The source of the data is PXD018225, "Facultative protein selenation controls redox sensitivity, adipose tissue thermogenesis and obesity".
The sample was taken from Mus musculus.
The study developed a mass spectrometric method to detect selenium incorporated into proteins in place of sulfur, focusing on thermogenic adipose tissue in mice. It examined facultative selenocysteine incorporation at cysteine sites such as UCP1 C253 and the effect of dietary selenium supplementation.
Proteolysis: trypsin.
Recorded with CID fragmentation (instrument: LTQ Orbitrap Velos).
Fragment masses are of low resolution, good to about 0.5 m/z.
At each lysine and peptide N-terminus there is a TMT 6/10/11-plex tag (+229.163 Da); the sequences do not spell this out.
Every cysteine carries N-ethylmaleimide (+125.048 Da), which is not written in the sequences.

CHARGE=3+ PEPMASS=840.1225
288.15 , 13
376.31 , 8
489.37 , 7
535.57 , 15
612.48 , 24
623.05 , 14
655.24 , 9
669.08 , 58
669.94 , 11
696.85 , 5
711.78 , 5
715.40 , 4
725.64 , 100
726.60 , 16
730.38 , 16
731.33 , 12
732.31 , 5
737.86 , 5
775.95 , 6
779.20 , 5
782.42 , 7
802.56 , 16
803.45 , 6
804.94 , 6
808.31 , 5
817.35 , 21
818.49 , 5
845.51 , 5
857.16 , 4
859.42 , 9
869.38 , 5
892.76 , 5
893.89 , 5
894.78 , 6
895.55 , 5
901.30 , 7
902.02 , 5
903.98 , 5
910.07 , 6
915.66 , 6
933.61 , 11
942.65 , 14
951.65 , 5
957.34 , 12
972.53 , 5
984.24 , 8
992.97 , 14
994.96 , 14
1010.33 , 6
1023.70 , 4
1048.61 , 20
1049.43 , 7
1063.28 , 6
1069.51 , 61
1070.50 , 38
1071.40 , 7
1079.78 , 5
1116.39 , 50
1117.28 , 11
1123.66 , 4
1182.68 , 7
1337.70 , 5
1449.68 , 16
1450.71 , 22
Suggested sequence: FRWENNFLIPGLASGSPDLR, probability 0.99
Mods: only the fixed ones | Calculated monoisotopic mass: 2517.3331 Da | Protein: Rab3 GTPase-activating protein catalytic subunit (Rab3gap1, Q80UJ7) | Location: 489-508 | Protein's organism: Mus musculus | Order not fixed by the main ion series: F1-F7, S14-D18, L19-R20
Fragment ions:
288.15	y(2)
731.33	y(7)
972.53	y(10)
1069.51	y(11)
535.57	y(11)++
1182.68	y(12)
612.48	b(7)++
669.08	b(8)++
1449.68	b(9)
725.64	b(9)++
802.56	b(11)++
859.42	b(12)++
1116.39	b(18)++
1048.61	a(6)
732.31	y(7) iso1
1070.50	y(11) iso1